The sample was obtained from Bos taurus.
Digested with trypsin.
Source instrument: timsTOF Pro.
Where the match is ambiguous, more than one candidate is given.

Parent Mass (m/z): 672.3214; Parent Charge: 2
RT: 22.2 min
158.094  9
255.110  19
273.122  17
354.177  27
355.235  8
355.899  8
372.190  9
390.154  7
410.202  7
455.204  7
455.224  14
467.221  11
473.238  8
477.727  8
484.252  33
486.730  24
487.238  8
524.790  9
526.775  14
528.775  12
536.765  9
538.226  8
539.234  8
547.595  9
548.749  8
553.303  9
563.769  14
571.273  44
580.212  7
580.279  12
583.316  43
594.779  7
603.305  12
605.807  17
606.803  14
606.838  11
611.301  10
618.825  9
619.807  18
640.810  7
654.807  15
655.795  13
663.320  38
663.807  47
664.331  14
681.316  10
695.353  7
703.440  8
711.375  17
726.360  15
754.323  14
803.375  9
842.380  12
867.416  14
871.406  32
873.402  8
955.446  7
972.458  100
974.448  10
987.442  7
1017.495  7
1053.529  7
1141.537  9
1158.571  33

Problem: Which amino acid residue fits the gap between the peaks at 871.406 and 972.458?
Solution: Delta = 101.052; match: threonine (T) (residue mass 101.048).

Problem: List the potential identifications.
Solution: {"GQSVTC[Carbamidomethyl]QVQHLS": 0.99}

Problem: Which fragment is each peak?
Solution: a2 at 158.094, b3-H2O at 255.110, b3 at 273.122, b4-H2O at 354.177, b4 at 372.190, b5-H2O at 455.224, y4-NH3 at 467.221, b5 at 473.238, y8-H2O^2+ at 477.727, y4 at 484.252, y8^2+ at 486.730, y10-NH3^2+ at 571.273, y5 at 583.316, b11^2+ at 619.807, precursor-H2O^2+ at 663.320, precursor-NH3^2+ at 663.807, y6 at 711.375, b8-H2O at 842.380, y7 at 871.406, y8-NH3 at 955.446, y8 at 972.458, y9-H2O at 1053.529, y10-NH3 at 1141.537, y10 at 1158.571

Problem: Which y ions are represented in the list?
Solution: y4, y5, y6, y7, y8 and y10.

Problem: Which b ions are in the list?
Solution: b3, b4, b5 and b11.